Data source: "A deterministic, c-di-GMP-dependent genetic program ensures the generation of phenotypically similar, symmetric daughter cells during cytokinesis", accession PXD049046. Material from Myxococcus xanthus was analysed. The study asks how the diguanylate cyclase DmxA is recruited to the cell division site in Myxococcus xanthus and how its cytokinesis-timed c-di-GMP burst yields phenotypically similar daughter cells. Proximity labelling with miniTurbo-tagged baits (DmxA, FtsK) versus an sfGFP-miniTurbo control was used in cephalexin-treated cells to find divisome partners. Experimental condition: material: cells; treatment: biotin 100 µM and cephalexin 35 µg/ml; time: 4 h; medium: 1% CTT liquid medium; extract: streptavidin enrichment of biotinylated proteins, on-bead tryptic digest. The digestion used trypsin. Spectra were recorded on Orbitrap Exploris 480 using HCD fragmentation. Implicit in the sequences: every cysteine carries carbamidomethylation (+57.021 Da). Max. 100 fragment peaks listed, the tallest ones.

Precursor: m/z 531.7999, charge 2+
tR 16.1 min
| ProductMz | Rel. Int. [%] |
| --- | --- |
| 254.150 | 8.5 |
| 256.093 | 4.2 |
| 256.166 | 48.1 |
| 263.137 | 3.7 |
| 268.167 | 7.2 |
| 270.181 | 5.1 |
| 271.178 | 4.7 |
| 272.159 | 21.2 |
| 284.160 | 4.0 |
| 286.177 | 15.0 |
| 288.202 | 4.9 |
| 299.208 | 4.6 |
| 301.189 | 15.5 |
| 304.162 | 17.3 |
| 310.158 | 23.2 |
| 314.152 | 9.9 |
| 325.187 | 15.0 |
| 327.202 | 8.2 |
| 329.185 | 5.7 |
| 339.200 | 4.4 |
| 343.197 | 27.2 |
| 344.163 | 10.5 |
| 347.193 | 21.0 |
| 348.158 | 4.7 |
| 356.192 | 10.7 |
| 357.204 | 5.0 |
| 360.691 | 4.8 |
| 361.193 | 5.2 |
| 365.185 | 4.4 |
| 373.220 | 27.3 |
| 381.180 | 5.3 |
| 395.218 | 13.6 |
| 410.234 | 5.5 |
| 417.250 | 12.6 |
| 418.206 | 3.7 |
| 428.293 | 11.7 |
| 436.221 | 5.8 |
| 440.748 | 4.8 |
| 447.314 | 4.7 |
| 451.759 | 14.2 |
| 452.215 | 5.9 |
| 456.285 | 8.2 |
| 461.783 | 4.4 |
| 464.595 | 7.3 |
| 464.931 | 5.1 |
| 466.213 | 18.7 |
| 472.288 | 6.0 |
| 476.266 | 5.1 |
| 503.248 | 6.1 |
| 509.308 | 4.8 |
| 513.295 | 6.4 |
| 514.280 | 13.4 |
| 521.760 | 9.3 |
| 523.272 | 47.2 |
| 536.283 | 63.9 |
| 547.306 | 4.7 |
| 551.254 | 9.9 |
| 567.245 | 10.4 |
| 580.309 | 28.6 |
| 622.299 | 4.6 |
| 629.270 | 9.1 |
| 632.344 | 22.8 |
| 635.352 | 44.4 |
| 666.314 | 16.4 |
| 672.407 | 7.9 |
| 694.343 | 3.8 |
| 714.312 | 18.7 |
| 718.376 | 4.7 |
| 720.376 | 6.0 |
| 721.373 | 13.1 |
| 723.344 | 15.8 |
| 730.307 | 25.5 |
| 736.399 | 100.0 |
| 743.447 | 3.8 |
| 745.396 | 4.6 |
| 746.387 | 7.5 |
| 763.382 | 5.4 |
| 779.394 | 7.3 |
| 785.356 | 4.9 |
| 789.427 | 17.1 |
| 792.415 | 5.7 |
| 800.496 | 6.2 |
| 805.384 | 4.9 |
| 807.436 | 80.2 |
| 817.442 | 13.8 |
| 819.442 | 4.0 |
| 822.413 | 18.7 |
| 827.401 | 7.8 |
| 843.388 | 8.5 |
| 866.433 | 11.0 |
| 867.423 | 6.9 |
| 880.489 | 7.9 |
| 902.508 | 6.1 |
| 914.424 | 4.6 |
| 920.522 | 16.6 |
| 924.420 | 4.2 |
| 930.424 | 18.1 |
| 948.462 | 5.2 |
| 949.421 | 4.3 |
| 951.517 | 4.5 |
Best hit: AALATVYPTR 99%
Modified residues: none
Chemical formula: C48H79N13O14
Precursor mass error: -1.6 ppm
Explained intensity: 40%
Cleavages seen: 6 of 9
Organism: Myxococcus xanthus
Neutral mass: 1061.585 Da
Peak labels: 373.220 y(3), 536.283 y(4), 635.352 y(5), 736.399 y(6), 807.436 y(7), 920.522 y(8), 256.166 b(3), 327.202 b(4), 356.192 y(3)-NH3, 789.427 y(7)-H2O, 395.218 y(7)-H2O^2+, 902.508 y(8)-H2O, 451.759 y(8)-H2O^2+, 509.308 b(6)-H2O, 299.208 a(4), 254.150 int. ATV-H2O, 268.167 int. LAT-H2O, 272.159 int. ATV, 286.177 int. LAT
Probable second peptide in the scan: MSIYDASM(ox)K (2+, m/z 531.23): 381.180 y(3), 452.215 y(4), 567.245 y(5), 730.307 y(6), 843.388 y(7), 930.424 y(8)